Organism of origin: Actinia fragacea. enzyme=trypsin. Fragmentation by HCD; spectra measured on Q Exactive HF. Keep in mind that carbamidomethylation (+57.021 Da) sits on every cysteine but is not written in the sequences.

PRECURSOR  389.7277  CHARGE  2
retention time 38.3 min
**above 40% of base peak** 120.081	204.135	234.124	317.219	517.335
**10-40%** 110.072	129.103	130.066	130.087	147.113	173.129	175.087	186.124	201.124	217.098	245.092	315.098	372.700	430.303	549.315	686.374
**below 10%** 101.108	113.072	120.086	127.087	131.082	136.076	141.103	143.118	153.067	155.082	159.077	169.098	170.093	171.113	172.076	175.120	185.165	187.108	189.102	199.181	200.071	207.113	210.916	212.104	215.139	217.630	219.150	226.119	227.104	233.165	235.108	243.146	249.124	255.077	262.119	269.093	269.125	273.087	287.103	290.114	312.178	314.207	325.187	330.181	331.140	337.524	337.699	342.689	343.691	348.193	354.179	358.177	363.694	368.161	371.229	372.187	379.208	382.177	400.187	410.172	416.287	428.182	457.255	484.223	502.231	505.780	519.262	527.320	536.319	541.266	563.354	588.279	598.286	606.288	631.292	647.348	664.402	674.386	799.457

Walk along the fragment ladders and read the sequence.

Precursor m/z 389.7277 at 2+ works out to 777.441 Da neutral mass.

y series, C-terminal residue first, counted from water plus a proton (19.018):
y1 147.113: +128.095 = K
y2 204.135: +57.022 = G
y3 317.219: +113.084 = L/I
y4 430.303: +113.084 = L/I
y5 517.335: +87.032 = S
y6 664.402: +147.067 = F
The gap from the last y ion to the whole peptide (MH+) is 114.05, which corresponds to N

Matched to NFSILGK, 777.438 Da calc. Caveat: nothing in these steps tells L from I.

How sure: 99%
Fragment annotation:
101.108	immonium K
120.081	immonium F
129.103	y1-H2O
130.087	y1-NH3
143.118	internal-LG-CO
147.113	y1
171.113	internal-LG
173.129	internal-SI-CO
186.124	y2-H2O
187.108	y2-NH3
201.124	internal-SI
204.135	y2
207.113	internal-FS-CO
217.098	internal-FS-H2O
234.124	a2
235.108	internal-FS
245.092	b2-NH3
262.119	b2
314.207	internal-SIL
317.219	y3
330.181	internal-FSI-H2O
331.140	b3-H2O
348.193	internal-FSI
371.229	internal-SILG
430.303	y4
517.335	y5
664.402	y6
Probably co-isolated: TGPNLHGLFGR, 3+, precursor 390.21. Ions: b2 159.077, y1 175.120, y3 379.208, y5 549.315, y6 686.374, y7 799.457